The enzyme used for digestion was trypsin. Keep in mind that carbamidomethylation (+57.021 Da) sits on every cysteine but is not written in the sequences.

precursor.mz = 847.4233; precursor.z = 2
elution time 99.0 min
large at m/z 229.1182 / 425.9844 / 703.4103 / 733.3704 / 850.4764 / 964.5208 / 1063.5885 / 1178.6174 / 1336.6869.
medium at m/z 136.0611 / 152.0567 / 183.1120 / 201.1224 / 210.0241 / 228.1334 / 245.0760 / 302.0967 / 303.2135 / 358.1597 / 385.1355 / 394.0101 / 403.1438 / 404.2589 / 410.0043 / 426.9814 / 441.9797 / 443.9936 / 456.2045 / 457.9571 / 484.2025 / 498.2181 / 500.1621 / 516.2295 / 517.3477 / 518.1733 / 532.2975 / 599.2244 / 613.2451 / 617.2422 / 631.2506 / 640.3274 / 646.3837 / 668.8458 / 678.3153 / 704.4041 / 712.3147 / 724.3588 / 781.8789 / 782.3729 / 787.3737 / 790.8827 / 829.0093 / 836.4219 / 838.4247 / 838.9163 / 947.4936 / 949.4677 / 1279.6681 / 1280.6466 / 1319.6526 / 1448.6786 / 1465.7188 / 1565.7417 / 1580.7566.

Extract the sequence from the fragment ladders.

With m/z 847.4233 and charge 2+, the precursor has a neutral mass of 1692.832 Da.

In the y series, reading runs from the C-terminus and begins at water plus a proton (19.018):
y2 303.2135: +284.1957 = tentatively K + R, order unknown
y3 404.2589: +101.0454 = T
y4 517.3477: +113.0888 = L/I
y5 646.3837: +129.0360 = E
y6 703.4103: +57.0266 = G
y7 850.4764: +147.0661 = F
y8 964.5208: +114.0444 = N
y9 1063.5885: +99.0677 = V
y10 1178.6174: +115.0289 = D
y11 1279.6681: +101.0507 = T
y12 1336.6869: +57.0188 = G
y13 1465.7188: +129.0319 = E
y14 1580.7566: +115.0378 = D
Going from the last y ion to the whole peptide (MH+): 113.08 = L/I

b ladder from the N-terminus, baseline proton = 1.007:
b2 229.1182: +228.1109 = tentatively D + L/I, or E + V, or M + P, order unknown
b3 358.1597: +129.0415 = E
b5 516.2295: +158.0698 = tentatively A + S, or G + T, order unknown
b6 631.2506: +115.0211 = D

So far the sequence reads LDEGTDVNFGELT<284.1957>, with masses in place of the unread parts. L is written for L/I.

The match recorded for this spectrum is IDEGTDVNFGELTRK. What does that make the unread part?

284.1957 Da is RK, whose residues add up to 284.196.
Total: 1692.832 Da calculated, 1692.832 Da from the precursor.

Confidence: near certain
Annotated peaks: 201.12: a2+; 229.12: b2+; 245.08: internal-DE; 302.10: internal-DEG; 303.21: y2+; 358.16: b3+; 403.14: internal-DEGT; 404.26: y3+; 498.22: b5-H2O+; 516.23: b5+; 517.35: y4+; 532.30: y9++; 613.25: b6-H2O+; 631.25: b6+; 640.33: y11++; 646.38: y5+; 668.85: y12++; 703.41: y6+; 712.31: b7-H2O+; 724.36: y13-H2O++; 733.37: y13++; 781.88: y14-H2O++; 782.37: y14-NH3++; 790.88: y14++; 838.42: precursor-H2O++; 838.92: precursor-NH3++; 850.48: y7+; 947.49: y8-NH3+; 964.52: y8+; 1063.59: y9+; 1178.62: y10+; 1279.67: y11+; 1319.65: y12-NH3+; 1336.69: y12+; 1465.72: y13+; 1580.76: y14+